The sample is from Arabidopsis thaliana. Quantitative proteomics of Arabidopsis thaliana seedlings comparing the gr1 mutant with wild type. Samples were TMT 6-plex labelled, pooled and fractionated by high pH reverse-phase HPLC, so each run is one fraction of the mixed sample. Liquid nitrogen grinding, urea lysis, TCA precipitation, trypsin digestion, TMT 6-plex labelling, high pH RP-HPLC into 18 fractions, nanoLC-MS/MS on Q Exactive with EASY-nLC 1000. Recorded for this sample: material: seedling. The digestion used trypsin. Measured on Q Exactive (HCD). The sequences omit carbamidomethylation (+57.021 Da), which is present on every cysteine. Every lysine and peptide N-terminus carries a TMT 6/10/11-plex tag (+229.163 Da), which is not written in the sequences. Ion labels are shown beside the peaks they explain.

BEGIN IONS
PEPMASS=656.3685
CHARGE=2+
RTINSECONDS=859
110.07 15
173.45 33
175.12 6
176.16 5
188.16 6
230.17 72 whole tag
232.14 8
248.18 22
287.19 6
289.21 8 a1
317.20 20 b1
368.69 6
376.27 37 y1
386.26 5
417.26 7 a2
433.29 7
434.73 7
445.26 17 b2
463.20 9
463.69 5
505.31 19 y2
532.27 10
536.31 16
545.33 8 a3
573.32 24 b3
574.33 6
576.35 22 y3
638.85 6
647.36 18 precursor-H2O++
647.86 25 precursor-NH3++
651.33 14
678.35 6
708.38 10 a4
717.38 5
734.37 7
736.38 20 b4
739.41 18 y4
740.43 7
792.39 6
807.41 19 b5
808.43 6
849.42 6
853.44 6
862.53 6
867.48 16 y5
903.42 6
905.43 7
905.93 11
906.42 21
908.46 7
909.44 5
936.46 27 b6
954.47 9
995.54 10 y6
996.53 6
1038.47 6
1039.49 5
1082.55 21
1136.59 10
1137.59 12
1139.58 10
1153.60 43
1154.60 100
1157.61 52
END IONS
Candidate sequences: {"SQQYAEK": "99%"}
Modified residues: only the fixed ones; Theoretical neutral mass: 1310.7236 Da; Mass error: -0.9 ppm; Neutral mass: 1310.722 Da